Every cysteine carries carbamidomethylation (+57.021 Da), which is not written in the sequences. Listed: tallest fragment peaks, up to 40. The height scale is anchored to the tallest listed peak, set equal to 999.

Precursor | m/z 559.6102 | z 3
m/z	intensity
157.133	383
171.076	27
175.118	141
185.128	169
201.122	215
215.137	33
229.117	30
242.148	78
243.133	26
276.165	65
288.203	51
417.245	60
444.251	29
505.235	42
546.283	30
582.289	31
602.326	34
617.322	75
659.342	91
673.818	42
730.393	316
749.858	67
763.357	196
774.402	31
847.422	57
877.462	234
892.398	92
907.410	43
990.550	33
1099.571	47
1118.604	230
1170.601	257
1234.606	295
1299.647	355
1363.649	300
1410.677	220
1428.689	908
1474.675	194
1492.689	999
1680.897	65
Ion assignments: [(175.12, "y1"), (417.25, "y3"), (546.28, "y4"), (617.32, "y5"), (444.25, "y7 2+"), (582.29, "y9 2+"), (1234.61, "y10"), (1363.65, "y11"), (1492.69, "y12"), (185.13, "b2"), (1099.57, "y9-CH4SO"), (1170.60, "y10-CH4SO"), (1299.65, "y11-CH4SO"), (673.82, "y11-NH3 2+"), (1428.69, "y12-CH4SO"), (1474.68, "y12-H2O"), (157.13, "a2"), (215.14, "internal LE-CO"), (243.13, "internal LE")]
Peptide call: ALEEAM[Oxidation]EQK[Methyl]AELER (prob. 0.85)
Modified residues: oxidation on M6 and methylation on K9
Elemental formula: C69H117N19O27S
Precursor error: +0.0 ppm
Bond coverage: 9 of 13
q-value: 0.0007
Protein match: Myosin-9 (MYH9, P35579)
Residues whose order the peaks leave open: A1-L2, M6-E7, Q8-K9, L12-E13

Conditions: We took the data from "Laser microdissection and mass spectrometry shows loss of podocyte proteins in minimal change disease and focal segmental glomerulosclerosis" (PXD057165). Taxon: Homo sapiens. FFPE kidney sections on PEN slides, deparaffinized; glomeruli laser-microdissected; proteins extracted by heating at 98°C in Tris/zwittergent, reduced with TCEP, alkylated with iodoacetamide, digested with trypsin/LysC; label-free LC-MS/MS on Q Exactive. Conditions of this sample: material: kidney glomeruli (laser-microdissected, FFPE biopsy); clinical group: control (time zero kidney transplant). Digested with trypsin. Analysis was carried out on Q Exactive.